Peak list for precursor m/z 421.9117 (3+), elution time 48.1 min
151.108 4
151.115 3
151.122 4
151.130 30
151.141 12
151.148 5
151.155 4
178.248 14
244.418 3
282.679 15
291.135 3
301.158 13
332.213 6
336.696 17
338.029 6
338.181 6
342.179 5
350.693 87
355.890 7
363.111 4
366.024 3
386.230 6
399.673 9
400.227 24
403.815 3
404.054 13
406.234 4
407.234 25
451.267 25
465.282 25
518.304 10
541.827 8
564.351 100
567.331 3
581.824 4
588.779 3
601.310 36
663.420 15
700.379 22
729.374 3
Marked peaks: y(2) +RY 338.181, y(3) +L 451.267, y(4) +L 564.351, y(4)^2 282.679, y(5) +V 663.420, y(5)^2 332.213, b(5) 601.310, b(5)^2 301.158, b(6) +V 700.379, b(6)^2 350.693, b(7)^2 +L 407.234, b(9)^2 +LR 541.827, b(6)-NH3^2 342.179
Leading candidate: KTWNAVLLRY
Conf.: 99%
Alternatives: none
Modifications: none
Elemental formula: C60H94N16O14
Precursor error: -0.2 ppm
Share of listed intensity explained: 62%
Backbone bonds with an ion: 5 of 9
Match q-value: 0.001
Observed mass: 1262.713 Da

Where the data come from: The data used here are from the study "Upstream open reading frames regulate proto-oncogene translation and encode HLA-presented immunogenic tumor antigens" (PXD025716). The specimen is from Homo sapiens. Sample conditions: material: CD34-enriched hematopoietic progenitor cells from mobilized blood; clinical group: benign (no hematological malignancy); extract: HLA class I peptides (W6/32 immunoaffinity); method: nano-LC-MS/MS, Orbitrap Fusion Lumos, CID, positive. The peptides under study were measured in the absence of a protease digestion step. Fragmentation by CID.